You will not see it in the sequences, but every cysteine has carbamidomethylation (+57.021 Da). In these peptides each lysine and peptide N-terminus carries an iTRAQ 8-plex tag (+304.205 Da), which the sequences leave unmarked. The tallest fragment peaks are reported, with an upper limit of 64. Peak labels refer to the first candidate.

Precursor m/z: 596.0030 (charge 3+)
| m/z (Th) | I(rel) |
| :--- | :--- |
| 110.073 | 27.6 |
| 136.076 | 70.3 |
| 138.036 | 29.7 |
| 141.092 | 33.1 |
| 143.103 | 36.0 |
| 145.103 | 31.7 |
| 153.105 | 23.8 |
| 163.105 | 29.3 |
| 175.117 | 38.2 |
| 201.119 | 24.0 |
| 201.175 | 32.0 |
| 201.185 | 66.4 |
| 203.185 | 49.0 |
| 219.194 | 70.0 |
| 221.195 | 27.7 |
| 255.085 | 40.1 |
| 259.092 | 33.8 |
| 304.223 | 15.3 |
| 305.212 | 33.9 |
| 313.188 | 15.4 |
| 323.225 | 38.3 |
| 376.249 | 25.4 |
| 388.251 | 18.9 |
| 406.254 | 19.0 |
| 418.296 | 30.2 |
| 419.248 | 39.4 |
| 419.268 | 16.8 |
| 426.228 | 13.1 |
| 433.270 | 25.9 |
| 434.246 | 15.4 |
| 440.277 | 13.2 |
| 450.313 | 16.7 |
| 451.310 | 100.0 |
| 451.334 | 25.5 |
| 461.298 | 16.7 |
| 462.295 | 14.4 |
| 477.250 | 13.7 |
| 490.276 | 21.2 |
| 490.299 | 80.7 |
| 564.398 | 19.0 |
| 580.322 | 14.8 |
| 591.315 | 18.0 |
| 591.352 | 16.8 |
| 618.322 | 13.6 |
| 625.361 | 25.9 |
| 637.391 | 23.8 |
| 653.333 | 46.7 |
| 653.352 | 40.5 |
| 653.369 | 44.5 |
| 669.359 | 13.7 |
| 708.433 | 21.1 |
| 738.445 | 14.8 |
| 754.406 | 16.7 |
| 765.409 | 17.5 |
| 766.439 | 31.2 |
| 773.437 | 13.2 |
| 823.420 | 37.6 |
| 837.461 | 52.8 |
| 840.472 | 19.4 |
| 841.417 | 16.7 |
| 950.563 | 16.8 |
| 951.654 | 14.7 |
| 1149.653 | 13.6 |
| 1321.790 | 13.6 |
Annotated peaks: Y immonium 136.076 | tag ion 305.212 | internal-ALQ 313.188 | b1 419.248 | y1 451.310 | a2 462.295 | b2 490.299 | a3 625.361 | y2 637.391 | b3 653.352 | y3 708.433 | a4 738.445 | b4 766.439 | b5 837.461 | b6 950.563 | b8 1149.653
Assignment: NAYIALQAWK
Certainty: very high
Next best: none
PTMs: only the fixed ones; Molecular formula: C70[13C]14H132N20[15N]2O20; Monoisotopic mass: 1785.0399 Da; Error: -29.5 ppm; Share of listed intensity explained: 32%; Order not shown by the fragments: none

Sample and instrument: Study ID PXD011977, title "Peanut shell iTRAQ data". This one is from Arachis hypogaea. Recorded for this sample: run type: fraction series; material: shell; extract: high-pH reversed-phase peptide fraction; itraq channels: mixed treatment conditions. Proteins were cut into peptides with trypsin. What were the spectra measured on? TripleTOF 5600.